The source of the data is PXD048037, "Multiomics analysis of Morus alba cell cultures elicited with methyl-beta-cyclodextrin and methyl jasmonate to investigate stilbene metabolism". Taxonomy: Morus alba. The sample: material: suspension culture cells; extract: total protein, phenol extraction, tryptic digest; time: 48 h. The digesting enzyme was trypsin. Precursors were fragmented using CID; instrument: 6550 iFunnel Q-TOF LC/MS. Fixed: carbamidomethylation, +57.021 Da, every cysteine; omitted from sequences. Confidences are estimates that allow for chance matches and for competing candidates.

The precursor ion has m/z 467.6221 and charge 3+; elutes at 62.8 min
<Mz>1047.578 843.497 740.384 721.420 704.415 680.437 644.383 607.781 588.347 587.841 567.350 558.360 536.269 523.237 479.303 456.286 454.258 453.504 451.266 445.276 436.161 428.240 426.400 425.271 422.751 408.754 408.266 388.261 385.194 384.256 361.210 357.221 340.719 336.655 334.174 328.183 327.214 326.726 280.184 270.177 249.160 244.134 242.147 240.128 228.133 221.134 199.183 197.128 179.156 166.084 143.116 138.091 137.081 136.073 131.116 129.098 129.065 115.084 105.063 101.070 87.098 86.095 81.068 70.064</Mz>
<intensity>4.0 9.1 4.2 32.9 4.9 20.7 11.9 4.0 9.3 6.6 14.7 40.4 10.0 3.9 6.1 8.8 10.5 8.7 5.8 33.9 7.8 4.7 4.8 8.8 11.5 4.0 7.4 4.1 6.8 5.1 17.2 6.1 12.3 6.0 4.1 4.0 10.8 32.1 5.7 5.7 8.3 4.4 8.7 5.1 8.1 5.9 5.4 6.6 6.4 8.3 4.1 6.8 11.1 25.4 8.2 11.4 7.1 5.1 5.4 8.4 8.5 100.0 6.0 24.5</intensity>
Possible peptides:
  LLKDPLYLGLQK (very high)
Modified residues: none | Explained intensity: 53% | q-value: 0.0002 | Source protein: Malic enzyme (L484_023897, W9RFX4) | Residues: 278-289
Annotated peaks:
ion	m/z
imm L/I	86.095
y5	558.360
y4	445.276
y6	721.420
imm P	70.064
b6	680.437
y6²⁺	361.210
b5	567.350
b6²⁺	340.719
y11²⁺	644.383
y10²⁺ 13C	588.347
b7	843.497
int(LQ)	242.147
imm L/I 13C	87.098
imm Q	101.070
y2²⁺	138.091
y10²⁺	587.841
a2	199.183
int(YLG)	334.174
y3	388.261